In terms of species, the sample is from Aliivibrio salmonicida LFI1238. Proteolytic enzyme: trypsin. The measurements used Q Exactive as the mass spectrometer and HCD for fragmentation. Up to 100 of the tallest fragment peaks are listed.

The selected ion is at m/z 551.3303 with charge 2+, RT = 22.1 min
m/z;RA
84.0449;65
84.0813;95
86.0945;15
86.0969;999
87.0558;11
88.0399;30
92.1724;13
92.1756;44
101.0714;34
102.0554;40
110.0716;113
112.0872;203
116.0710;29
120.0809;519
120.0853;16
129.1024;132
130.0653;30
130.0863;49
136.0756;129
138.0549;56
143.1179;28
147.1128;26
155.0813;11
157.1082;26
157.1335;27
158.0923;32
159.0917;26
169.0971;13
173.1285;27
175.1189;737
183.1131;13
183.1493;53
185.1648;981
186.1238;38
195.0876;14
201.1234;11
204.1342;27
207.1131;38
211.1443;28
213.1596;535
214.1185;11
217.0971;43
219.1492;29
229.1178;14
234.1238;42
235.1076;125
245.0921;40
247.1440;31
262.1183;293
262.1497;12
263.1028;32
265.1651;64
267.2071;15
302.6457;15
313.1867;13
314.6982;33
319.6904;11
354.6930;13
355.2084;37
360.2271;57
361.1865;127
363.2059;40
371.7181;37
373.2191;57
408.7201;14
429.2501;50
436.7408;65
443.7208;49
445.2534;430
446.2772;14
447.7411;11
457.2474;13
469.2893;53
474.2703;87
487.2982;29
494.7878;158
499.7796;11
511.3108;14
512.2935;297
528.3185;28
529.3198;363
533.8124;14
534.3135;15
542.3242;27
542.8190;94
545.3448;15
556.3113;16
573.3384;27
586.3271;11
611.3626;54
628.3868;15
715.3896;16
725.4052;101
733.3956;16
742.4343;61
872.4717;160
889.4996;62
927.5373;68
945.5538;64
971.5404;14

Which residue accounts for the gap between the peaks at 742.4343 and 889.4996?
Peak-to-peak difference 147.0653; matches phenylalanine (F), residue mass 147.0684.

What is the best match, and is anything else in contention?
LVFNVPTRR
Est. probability: 99%

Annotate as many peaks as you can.
86.0969 imm(L/I)
87.0558 imm(N)
112.0872 imm(R-NH3)
120.0809 imm(F)
157.1082 y1-H2O
158.0923 y1-NH3
175.1189 y1
185.1648 a2
186.1238 int(NV-CO)
213.1596 b2
214.1185 int(NV)
219.1492 int(VF-CO)
234.1238 int(FN-CO)
247.1440 int(VF)
262.1183 int(FN)
265.1651 y4 2+
314.6982 y5 2+
355.2084 int(PTR)
360.2271 b3
361.1865 int(VFN)
363.2059 y6-NH3 2+
371.7181 y6 2+
436.7408 y7-NH3 2+
445.2534 y7 2+
446.2772 a4
457.2474 b4-NH3
474.2703 b4
494.7878 y8 2+
511.3108 y4-H2O
512.2935 y4-NH3
529.3198 y4
542.3242 precursor-H2O 2+
542.8190 precursor-NH3 2+
545.3448 a5
556.3113 b5-NH3
573.3384 b5
611.3626 y5-NH3
628.3868 y5
725.4052 y6-NH3
742.4343 y6
872.4717 y7-NH3
889.4996 y7
927.5373 b8
971.5404 y8-NH3

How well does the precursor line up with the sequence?
Theoretical m/z = 551.3300, thus error = +0.5 ppm.